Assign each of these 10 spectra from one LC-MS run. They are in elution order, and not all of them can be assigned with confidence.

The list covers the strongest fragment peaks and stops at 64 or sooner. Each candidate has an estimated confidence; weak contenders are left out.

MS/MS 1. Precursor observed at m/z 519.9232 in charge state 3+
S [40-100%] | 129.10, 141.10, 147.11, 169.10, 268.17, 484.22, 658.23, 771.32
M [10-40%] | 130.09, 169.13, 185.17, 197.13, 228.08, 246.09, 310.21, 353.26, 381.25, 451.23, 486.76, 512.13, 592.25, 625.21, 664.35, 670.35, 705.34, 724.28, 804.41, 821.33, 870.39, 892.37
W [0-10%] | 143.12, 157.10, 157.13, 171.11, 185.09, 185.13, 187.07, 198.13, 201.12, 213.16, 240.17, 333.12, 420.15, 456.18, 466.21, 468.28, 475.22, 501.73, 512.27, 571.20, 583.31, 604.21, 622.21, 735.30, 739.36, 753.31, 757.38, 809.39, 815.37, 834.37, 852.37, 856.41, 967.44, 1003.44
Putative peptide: VGEGIVSTN[Deamidated]GSANSHK, 0.30 or VGEGIVSTNGSAN[Deamidated]SHK, 0.05 or another sequence or form, 0.65
Fragment matches, assuming the first:
  129.10 a2
  147.11 y1
  130.09 y1-NH3
  815.37 y8
  157.10 b2
  1003.44 y10

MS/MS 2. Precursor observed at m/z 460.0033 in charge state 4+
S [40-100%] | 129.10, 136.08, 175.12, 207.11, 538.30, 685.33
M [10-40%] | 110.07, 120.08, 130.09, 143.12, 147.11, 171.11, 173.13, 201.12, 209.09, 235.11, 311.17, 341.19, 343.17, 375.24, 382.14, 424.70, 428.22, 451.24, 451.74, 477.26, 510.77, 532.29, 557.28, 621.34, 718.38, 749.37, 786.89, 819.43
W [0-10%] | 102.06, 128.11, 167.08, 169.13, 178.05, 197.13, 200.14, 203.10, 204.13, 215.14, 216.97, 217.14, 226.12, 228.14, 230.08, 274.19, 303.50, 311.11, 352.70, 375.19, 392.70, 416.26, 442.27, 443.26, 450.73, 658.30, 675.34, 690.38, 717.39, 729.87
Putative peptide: unknown

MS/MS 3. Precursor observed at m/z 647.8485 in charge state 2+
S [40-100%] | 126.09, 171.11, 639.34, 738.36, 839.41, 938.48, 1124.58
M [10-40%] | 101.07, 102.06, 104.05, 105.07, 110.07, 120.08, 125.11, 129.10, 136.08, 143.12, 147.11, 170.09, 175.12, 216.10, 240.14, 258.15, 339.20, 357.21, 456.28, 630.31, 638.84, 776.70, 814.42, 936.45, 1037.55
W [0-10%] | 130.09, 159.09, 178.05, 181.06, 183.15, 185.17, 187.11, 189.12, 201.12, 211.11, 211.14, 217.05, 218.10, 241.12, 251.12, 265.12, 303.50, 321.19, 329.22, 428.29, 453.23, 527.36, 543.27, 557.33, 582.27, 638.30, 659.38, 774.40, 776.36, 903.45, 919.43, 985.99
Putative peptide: [Acetyl]-KSVVTGVEMFR, 0.90
Mass error: +5.7 ppm | Residues the ladder does not order: G6-V7, M9-F10
Fragment matches:
  639.34 prec-NH3^2
  839.41 y7
  938.48 y8
  1124.58 y10
  738.36 y6
  171.11 b1
  1037.55 y9
  175.12 y1
  638.84 prec-H2O^2
  120.08 Imm-F
  357.21 b3
  143.12 a1
  258.15 b2
  456.28 b4
  102.06 Imm-E
  104.05 Imm-M
  339.20 b3-H2O
  240.14 b2-H2O
  582.27 y4
  453.23 y3
  201.12 int VT
  428.29 a4
  241.12 b2-NH3
  187.11 int SV
  557.33 b5
  329.22 a3

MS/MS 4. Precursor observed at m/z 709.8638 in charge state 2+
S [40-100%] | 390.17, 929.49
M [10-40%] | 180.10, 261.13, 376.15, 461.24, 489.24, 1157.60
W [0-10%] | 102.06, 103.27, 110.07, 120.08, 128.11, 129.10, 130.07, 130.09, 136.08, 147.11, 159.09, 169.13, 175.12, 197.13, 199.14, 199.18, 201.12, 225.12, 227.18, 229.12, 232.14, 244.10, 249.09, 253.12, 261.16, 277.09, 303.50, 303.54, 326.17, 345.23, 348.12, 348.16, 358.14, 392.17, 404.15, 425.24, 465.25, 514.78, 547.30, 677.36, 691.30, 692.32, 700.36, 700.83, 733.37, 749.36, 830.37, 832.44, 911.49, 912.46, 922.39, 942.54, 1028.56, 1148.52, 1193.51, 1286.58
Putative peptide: IM[Oxidation]EVPVGEAMLGR picked at isotope +1, 0.99
Residues the ladder does not order: I1-M2, G7-E8, A9-M10
Fragment matches:
  929.49 y9
  390.17 b3
  261.13 b2
  461.24 a4
  1157.60 y11
  489.24 b4
  376.15 int M[Oxidation]EV
  277.09 int M[Oxidation]E
  733.37 y7
  197.13 b2-CH4SO
  1028.56 y10
  547.30 y5
  326.17 b3-CH4SO
  425.24 b4-CH4SO
  175.12 y1
  832.44 y8
  465.25 y9^2
  912.46 y9-NH3
  232.14 y2
  102.06 Imm-E
  249.09 int M[Oxidation]E-CO
  345.23 y3
  514.78 y10^2
  358.14 int M[Oxidation]EV-H2O
  201.12 int EV-CO
  700.36 prec-H2O^2
  229.12 int EV

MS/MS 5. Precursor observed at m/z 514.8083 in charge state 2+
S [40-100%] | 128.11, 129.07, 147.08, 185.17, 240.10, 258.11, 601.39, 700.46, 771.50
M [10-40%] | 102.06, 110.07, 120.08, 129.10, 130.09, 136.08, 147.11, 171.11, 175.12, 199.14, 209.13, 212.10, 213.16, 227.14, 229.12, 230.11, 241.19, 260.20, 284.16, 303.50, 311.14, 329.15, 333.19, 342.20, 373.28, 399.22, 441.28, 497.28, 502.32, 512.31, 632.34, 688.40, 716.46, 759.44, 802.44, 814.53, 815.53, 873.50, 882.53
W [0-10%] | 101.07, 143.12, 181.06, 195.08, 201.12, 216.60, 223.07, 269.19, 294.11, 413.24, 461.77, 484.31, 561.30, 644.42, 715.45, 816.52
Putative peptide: [Acetyl]-SQAVVELIK, 0.90
Mass error: +10.4 ppm | Residues the ladder does not order: S1-Q2
Fragment matches:
  771.50 y7
  240.10 b2-H2O
  258.11 b2
  601.39 y5
  700.46 y6
  147.11 y1
  102.06 a1
  129.10 y1-H2O
  882.53 y8-NH3
  502.32 y4
  441.28 y8-H2O^2
  399.22 int AVVE
  329.15 b3
  311.14 b3-H2O
  130.09 y1-NH3
  260.20 y2
  342.20 int VEL
  373.28 y3
  230.11 a2
  101.07 Imm-Q
  484.31 y4-H2O

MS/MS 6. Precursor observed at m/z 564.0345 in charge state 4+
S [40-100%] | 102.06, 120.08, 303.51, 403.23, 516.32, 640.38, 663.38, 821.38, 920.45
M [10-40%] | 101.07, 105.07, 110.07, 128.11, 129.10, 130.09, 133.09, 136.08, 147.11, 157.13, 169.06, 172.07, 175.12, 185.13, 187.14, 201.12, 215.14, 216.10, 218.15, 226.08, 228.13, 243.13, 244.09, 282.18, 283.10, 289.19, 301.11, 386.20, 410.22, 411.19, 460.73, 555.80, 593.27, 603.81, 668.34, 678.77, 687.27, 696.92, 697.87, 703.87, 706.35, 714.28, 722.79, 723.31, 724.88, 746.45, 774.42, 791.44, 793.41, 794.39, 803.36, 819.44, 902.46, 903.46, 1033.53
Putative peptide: [Acetyl]-LGEHNIDVLEGNEQFINAAK, 0.60 or another sequence or form, 0.40
Fragment matches:
  920.45 b8
  663.38 y6
  120.08 Imm-F
  821.38 b7
  102.06 Imm-E
  516.32 y5
  403.23 y4
  411.19 b7^2
  129.10 y1-H2O
  147.11 y1
  128.11 a1
  1033.53 b9
  244.09 int NE
  101.07 Imm-Q
  243.13 int LE
  774.42 y7-NH3
  215.14 int LE-CO
  218.15 y2
  791.44 y7
  283.10 int EGN-H2O
  226.08 int NE-H2O
  172.07 int GN
  460.73 b8^2
  216.10 int NE-CO
  289.19 y3
  706.35 b6
  130.09 y1-NH3
  301.11 int EGN
  593.27 b5
  803.36 b7-H2O
  201.12 y2-NH3
  110.07 Imm-H
  903.46 y8-NH3
  228.13 int NI
  386.20 y4-NH3
  902.46 y8-H2O
  185.13 a2

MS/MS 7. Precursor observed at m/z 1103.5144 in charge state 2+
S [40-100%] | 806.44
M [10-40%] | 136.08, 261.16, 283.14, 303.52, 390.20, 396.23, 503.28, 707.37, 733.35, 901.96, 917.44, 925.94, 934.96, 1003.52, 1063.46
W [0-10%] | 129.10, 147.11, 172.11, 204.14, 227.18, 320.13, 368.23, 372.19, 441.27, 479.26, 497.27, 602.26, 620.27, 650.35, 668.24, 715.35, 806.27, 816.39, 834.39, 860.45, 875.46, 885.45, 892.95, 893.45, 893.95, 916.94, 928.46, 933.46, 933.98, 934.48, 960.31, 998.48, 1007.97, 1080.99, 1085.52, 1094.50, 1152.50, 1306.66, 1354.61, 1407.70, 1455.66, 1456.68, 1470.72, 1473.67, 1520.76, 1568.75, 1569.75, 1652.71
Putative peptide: SSYPGQITGNMIC[Trioxidation]VGFLEGGK, 0.80 or another sequence or form, 0.20
Fragment matches:
  806.44 y8
  283.14 int PGQ
  261.16 y3
  925.94 y18-H2O^2
  390.20 y4
  136.08 Imm-Y
  707.37 y7
  396.23 int PGQI
  934.96 y18^2
  503.28 y5
  733.35 b7
  129.10 y1-H2O
  320.13 b3-H2O
  602.26 b6-H2O
  147.11 y1
  620.27 b6
  1455.66 y14-H2O
  715.35 b7-H2O
  650.35 y6
  1473.67 y14
  372.19 y4-H2O
  497.27 int PGQIT
  816.39 b8-H2O
  834.39 b8
  1569.75 y15-H2O iso1
  1354.61 y13-H2O
  1007.97 y19-NH3^2
  1568.75 y15-H2O
  1094.50 prec-H2O^2
  204.14 y2

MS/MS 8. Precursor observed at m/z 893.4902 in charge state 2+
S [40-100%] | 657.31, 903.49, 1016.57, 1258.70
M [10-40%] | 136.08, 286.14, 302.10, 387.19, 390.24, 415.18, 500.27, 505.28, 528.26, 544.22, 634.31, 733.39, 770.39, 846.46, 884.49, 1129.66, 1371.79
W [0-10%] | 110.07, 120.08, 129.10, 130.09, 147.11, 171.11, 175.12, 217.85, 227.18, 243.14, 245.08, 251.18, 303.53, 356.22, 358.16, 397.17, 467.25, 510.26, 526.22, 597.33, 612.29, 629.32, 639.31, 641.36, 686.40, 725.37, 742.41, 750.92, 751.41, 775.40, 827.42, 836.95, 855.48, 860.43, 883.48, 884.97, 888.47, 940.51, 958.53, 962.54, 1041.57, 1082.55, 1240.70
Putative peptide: unidentified

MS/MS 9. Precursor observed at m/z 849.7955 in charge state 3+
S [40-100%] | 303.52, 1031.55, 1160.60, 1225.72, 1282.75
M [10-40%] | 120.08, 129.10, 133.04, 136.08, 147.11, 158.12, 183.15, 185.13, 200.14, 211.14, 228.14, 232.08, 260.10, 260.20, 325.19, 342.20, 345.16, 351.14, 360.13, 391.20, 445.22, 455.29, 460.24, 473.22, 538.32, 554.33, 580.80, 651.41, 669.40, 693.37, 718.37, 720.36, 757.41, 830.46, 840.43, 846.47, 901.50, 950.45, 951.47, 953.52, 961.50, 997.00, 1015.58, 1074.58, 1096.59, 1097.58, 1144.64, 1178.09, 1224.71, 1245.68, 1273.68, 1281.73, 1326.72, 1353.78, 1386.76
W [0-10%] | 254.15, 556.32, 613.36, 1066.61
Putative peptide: NLYVDLGKVEAALPLTELM[Oxidation]PTDK picked at isotope +1, 0.60 or NLYVDLGKVEAALPITELM[Oxidation]PTDK picked at isotope +1, 0.25
Fragment matches, assuming the first:
  1160.60 y10
  200.14 a2
  580.80 y10^2
  950.45 y8
  228.14 b2
  136.08 Imm-Y
  460.24 y4
  1273.68 b12
  391.20 b3
  1096.59 y10-CH4SO
  1245.68 a12
  1386.76 b13
  147.11 y1
  720.36 y6
  129.10 y1-H2O

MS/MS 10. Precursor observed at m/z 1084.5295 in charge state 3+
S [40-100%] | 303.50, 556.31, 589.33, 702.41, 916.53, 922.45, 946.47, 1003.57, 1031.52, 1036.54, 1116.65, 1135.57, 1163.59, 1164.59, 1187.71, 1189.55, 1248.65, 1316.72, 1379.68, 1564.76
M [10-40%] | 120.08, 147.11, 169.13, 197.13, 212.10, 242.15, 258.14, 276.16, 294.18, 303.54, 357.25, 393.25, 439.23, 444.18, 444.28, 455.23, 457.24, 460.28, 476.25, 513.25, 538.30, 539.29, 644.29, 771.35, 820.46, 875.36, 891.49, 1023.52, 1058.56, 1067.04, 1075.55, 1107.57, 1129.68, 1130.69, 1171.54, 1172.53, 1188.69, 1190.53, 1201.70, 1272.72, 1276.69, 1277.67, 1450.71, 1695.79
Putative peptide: GLNTAVGDEGGFAPNFGSNEEALSTIIEAIEK picked at isotope +1, 0.85 or another sequence or form, 0.15
Residues the ladder does not order: G1-A5, G7-F12, P14-E20, T25-I26, A29-I30
Fragment matches:
  1003.57 y9
  1031.52 y19^2
  702.41 y6
  1187.71 y11
  1116.65 y10
  916.53 y8
  589.33 y5
  1189.55 b13
  1316.72 y12
  556.31 b6
  1067.04 y20^2
  276.16 y2
  439.23 b5-H2O
  1172.53 b13-NH3
  147.11 y1
  460.28 y4
  457.24 b5
  120.08 Imm-F
  1171.54 b13-H2O
  538.30 b6-H2O
  539.29 b6-NH3
  258.14 y2-H2O

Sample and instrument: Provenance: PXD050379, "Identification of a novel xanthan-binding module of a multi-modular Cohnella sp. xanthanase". Species of origin: Cohnella sp. Experimental condition: strain: 56 VKM B-36720; genome: JAZDQE000000000; material: culture supernatant (secretome); extract: in-gel tryptic digest. The peptides come from proteins digested with trypsin. Fragmentation: HCD; instrument: Q Exactive HF.